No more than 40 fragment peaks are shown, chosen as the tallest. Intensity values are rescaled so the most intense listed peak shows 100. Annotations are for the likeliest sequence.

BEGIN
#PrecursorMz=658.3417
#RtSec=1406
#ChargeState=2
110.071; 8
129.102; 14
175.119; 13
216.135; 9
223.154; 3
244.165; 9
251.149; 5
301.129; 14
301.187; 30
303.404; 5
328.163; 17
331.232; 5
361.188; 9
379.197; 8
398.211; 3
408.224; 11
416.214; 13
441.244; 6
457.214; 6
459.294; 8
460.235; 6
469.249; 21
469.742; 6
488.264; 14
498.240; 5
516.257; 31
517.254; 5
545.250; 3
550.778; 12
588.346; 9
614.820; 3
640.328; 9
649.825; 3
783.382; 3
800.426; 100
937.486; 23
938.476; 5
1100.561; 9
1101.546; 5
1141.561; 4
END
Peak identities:
* 175.119 = y1
* 588.346 = y5
* 800.426 = y7
* 937.486 = y8
* 469.249 = y8(2+)
* 1100.561 = y9
* 550.778 = y9(2+)
* 614.820 = y10(2+)
* 216.135 = b2
* 379.197 = b3
* 516.257 = b4
* 1141.561 = b10
* 361.188 = b3-H2O
* 498.240 = b4-H2O
* 488.264 = a4
* 649.825 = precursor-NH3(2+)
* 301.129 = YH internal
* 110.071 = immonium H
Proposed peptides:
1. SKYHPDEVGKR (high)
PTMs: none
Calculated mass: 1314.6680 Da
Explained intensity: 62%
Protein: Serrate RNA effector molecule homolog (SRRT, Q9BXP5)
Residues: 199-209
Species: Homo sapiens
Precursor neutral mass: 1314.669 Da

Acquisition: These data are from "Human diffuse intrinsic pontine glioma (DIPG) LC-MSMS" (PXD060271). The sample material stems from Homo sapiens. enzyme=trypsin. Acquisition: HCD on Q Exactive HF.